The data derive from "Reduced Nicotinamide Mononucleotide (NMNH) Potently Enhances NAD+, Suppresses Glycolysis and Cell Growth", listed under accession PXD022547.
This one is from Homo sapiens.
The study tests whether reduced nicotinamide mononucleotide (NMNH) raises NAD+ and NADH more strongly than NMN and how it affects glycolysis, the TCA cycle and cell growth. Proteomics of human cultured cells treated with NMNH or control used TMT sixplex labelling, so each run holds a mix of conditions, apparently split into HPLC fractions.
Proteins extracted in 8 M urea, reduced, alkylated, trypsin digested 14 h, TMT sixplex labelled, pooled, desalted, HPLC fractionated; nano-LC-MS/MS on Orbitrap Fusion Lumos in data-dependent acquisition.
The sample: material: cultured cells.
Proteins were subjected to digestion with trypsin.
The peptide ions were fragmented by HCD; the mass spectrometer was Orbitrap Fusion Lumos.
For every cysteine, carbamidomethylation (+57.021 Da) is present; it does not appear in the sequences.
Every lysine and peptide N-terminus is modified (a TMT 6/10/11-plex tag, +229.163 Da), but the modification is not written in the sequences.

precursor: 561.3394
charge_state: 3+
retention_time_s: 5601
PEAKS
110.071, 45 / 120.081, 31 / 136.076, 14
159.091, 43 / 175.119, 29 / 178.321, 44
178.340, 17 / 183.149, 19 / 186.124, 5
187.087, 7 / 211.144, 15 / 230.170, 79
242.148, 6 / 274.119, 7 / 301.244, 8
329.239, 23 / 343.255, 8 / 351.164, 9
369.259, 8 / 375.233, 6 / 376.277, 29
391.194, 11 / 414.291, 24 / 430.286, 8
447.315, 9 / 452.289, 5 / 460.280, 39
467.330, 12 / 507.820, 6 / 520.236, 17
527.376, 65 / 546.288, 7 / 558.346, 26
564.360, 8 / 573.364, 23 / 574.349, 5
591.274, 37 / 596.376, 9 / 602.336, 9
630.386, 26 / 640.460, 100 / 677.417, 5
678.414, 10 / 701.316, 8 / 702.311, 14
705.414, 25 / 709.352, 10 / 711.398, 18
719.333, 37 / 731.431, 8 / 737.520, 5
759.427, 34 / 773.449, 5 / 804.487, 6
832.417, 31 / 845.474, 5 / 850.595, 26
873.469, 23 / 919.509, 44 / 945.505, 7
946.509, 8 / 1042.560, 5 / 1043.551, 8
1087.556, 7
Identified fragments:
  175.12 y1
  230.17 tag ion
  343.26 b1
  351.16 y6-18(2+)
  391.19 y3
  414.29 b2
  452.29 internal PLLQ
  520.24 y4
  527.38 b3
  591.27 y5
  640.46 b4
  701.32 y6-18
  702.31 y6-17
  719.33 y6
  737.52 b5
  832.42 y7
  850.60 b6
  945.51 y8
  946.51 y8 iso1
  1042.56 y9
Possible sequences:
- IALLPLLQAETDR (0.99)
Modified residues: only the fixed ones; Chemical formula: C73[13C]4H133N18[15N]O22; Intensity explained: 42%; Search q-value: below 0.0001; From protein: NADH dehydrogenase [ubiquinone] 1 alpha subcomplex subunit 13 (NDUFA13, Q9P0J0); Position in protein: 69-81; Taxon: Homo sapiens; Residues whose order the peaks leave open: T11-D12